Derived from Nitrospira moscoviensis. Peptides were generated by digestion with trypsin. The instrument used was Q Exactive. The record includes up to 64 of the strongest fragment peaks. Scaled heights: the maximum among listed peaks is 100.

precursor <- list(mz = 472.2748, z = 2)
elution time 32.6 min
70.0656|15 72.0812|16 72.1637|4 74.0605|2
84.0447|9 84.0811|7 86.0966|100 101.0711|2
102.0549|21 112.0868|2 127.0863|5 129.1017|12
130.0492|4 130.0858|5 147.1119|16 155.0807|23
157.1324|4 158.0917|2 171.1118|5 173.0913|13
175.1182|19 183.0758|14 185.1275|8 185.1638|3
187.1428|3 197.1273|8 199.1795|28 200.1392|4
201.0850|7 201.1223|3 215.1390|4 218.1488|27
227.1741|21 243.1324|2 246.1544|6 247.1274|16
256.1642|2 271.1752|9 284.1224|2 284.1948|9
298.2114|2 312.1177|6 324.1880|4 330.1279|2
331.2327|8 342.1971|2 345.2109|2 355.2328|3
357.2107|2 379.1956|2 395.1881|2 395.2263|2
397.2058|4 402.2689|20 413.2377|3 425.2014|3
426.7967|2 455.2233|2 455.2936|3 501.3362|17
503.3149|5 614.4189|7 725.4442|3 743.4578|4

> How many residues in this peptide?
A total of 9 residues.

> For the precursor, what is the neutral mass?
That works out to 942.535 Da: (m/z − 1.00728) × 2.

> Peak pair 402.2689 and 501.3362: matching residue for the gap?
Peak-to-peak difference 99.0673; matches valine (V), residue mass 99.0684.

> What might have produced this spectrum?
EAEIVAIAK - 99%

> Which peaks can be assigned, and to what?
ion	m/z
imm L/I	86.10
y2	218.15
a1	102.05
y4	402.27
y5	501.34
imm V	72.08
y1	147.11
b2-H2O	183.08
a2	173.09
y1-H2O	129.10
int(IVA)	284.19
imm E-H2O	84.04
y3	331.23
int(AI)	185.13
b2	201.09
y6	614.42
imm K-NH3	84.08
b3-H2O	312.12
y1-NH3	130.09
int(VA)	171.11
y2-H2O	200.14
int(AI-CO)	157.13
y7	743.46
int(EI-CO)	215.14
int(AEIV)	413.24
b4-H2O	425.20
int(VAIA)	355.23
y2-NH3	201.12
y7-H2O	725.44
int(EI)	243.13
int(AIA)	256.16
b3	330.13

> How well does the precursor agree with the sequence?
Since the calculated m/z is 472.2766, the error works out to -3.8 ppm.